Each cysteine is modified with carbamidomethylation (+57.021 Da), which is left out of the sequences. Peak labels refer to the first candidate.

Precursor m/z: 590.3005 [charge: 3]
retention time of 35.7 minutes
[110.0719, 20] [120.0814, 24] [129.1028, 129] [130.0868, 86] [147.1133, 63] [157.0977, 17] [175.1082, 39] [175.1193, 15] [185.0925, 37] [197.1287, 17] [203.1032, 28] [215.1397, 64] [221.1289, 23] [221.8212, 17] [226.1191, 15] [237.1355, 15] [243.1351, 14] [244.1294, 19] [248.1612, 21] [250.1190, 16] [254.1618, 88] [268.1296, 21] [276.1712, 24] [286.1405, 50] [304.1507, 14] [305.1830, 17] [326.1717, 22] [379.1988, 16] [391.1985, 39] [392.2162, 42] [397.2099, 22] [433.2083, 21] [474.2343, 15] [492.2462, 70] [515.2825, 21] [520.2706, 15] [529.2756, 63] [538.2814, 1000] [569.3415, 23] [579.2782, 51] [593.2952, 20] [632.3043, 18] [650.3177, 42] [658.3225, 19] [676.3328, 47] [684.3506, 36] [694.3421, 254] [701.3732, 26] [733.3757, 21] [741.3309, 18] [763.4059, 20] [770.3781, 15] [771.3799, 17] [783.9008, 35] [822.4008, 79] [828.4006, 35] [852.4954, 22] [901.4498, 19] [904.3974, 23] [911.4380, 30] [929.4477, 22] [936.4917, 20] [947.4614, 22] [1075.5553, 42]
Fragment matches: 147.1133 -> y1; 248.1612 -> y2; 305.1830 -> y3; 392.2162 -> y4; 822.4008 -> y8; 1075.5553 -> y10; 538.2814 -> y10++; 733.3757 -> y13++; 783.9008 -> y14++; 203.1032 -> b2; 304.1507 -> b3; 694.3421 -> b6; 129.1028 -> y1-H2O; 130.0868 -> y1-NH3; 650.3177 -> y6-H2O; 529.2756 -> y10-H2O++; 185.0925 -> b2-H2O; 286.1405 -> b3-H2O; 433.2083 -> b4-H2O; 676.3328 -> b6-H2O; 175.1082 -> a2; 244.1294 -> internal KD; 254.1618 -> internal PR; 276.1712 -> internal FK; 391.1985 -> internal FKD; 492.2462 -> internal TFKD; 684.3506 -> internal PRPGFE; 120.0814 -> imm(F)
Rank 1: TTTFKDPRPGFESGTK
Confidence: 99%
Alternatives: none found
PTMs: none
Mass error: +0.3 ppm
Share of listed intensity explained: 76%
Source protein: NEDD4-like E3 ubiquitin-protein ligase WWP2 (WWP2, O00308)
Protein positions: 469-484
Neutral mass: 1767.880 Da
Order not shown by the fragments: F4-D6, P7-R8, P9-E12

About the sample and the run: The sample was sourced from Homo sapiens. Experimental condition: material: bladder tissue; method: LC-MS/MS, Q Exactive HF. The peptides result from digestion with trypsin. The data were collected using HCD fragmentation.